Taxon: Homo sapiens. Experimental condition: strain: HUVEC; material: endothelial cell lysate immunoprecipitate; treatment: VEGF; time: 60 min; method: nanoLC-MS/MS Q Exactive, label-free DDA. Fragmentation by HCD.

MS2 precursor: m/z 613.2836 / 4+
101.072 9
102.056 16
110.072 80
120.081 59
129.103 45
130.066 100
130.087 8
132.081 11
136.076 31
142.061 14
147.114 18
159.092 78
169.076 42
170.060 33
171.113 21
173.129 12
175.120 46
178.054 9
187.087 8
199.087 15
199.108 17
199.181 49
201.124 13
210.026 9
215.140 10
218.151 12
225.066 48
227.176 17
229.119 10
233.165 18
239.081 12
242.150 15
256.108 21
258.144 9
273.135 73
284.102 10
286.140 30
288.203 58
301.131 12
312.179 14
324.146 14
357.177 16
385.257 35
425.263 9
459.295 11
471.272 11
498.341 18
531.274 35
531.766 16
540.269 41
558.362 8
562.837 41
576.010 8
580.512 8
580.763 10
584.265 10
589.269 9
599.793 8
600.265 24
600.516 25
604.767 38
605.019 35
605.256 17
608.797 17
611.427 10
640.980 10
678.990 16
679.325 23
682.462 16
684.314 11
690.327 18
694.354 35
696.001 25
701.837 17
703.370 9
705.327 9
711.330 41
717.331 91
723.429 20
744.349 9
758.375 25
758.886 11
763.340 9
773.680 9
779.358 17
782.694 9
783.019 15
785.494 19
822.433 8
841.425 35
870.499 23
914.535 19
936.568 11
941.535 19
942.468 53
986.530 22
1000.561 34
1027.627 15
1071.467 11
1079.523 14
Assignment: NWDDM[Oxidation]EKIWHHTFYNELR, firm
Modifications: oxidation on M5; Elemental formula: C111H152N30O32S; Matched intensity: 38%; Order not shown by the fragments: D4-E6, Y14-E16
Annotated peaks:
ion	m/z
immonium E	102.056
immonium H	110.072
immonium F	120.081
immonium Y	136.076
immonium W	159.092
y(1)	175.120
a(2)	273.135
b(2)-NH3	284.102
y(2)	288.203
b(2)	301.131
int NEL	357.177
y(8)++	540.269
y(9)-H2O++	599.793
y(9)++	608.797
y(15)+++	678.990
y(15)+++ iso1	679.325
y(5)	694.354
y(10)++	701.837
y(16)+++	717.331
y(11)++	758.375
y(17)+++	779.358
y(12)++	822.433
y(6)	841.425
y(7)	942.468
y(8)	1079.523